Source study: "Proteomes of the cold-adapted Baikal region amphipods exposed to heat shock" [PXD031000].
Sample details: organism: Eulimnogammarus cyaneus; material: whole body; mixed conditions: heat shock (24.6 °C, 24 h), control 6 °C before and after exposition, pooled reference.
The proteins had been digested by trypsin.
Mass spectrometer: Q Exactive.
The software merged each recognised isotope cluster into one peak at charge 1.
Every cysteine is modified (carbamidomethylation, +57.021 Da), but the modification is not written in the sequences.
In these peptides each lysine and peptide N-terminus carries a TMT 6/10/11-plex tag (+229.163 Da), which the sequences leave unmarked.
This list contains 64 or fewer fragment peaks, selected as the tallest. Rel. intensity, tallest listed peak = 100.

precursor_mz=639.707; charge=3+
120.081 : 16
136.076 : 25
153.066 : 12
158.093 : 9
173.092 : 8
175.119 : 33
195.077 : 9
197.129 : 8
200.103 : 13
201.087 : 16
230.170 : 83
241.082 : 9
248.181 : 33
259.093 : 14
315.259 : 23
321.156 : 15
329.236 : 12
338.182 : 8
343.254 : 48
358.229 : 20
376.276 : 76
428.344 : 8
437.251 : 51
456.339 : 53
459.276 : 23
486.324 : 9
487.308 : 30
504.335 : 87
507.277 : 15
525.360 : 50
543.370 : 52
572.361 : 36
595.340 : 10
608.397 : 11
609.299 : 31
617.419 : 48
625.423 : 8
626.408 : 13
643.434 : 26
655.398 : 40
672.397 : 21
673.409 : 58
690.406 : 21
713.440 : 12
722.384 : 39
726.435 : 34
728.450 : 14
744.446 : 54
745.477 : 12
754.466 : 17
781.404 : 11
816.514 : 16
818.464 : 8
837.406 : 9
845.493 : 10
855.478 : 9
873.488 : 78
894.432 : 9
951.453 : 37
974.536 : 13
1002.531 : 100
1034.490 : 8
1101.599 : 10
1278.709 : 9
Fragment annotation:
b7 1002.531
y2 504.335
whole tag 230.170
b6 873.488
y1 376.276
b4 673.409
b5 744.446
y3 617.419
b4-H2O 655.398
b3 572.361
b5-H2O 726.435
y2-NH3 487.308
b2 459.276
b1 358.229
y5 816.514
int(AE) 201.087
y4-NH3 728.450
int(EE) 259.093
int(AQ) 200.103
a7 974.536
y4 745.477
b8 1101.599
a6 845.493
int(EE-H2O) 241.082
b6-H2O 855.478
y2-H2O 486.324
int(TA) 173.092
Best hit: QTLTAEEVAQLQK
P(correct): 99%
Elemental formula: C78[13C]8H147N19[15N]2O27 | Monoisotopic mass: 1916.0984 Da | Bonds covered: 12 of 12 | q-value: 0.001 | Observed mass: 1916.099 Da | Stretches of unproven order: none